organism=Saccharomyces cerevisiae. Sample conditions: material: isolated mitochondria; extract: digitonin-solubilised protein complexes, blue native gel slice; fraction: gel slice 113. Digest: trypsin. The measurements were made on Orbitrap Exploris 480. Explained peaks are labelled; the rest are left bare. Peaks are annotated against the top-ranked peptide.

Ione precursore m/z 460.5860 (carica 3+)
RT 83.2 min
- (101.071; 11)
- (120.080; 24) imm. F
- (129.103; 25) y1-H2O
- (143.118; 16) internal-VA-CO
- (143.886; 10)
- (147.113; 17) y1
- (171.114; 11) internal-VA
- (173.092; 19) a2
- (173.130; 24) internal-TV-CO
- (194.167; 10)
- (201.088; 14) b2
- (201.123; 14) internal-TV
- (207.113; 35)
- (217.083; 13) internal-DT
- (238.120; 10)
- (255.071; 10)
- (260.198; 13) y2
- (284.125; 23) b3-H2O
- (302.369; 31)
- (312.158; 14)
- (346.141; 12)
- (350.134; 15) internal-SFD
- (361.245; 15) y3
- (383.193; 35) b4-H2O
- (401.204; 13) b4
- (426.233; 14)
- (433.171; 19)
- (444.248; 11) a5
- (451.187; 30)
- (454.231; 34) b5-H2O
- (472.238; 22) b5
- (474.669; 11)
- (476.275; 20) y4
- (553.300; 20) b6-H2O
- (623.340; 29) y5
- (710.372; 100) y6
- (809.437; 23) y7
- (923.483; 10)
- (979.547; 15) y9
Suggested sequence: AETVAVVSFDTIK
Reliability: near certain
Runners-up: nothing close
Mass error: +1.3 ppm
Matched intensity: 71%
Cleavages seen: 10 of 12
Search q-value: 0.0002
Protein: D-lactate dehydrogenase [cytochrome] 1, mitochondrial (DLD1, P32891)
Location: 330-342
Measured neutral mass: 1378.736 Da
Order taken from the database: A1-E2, T3-V4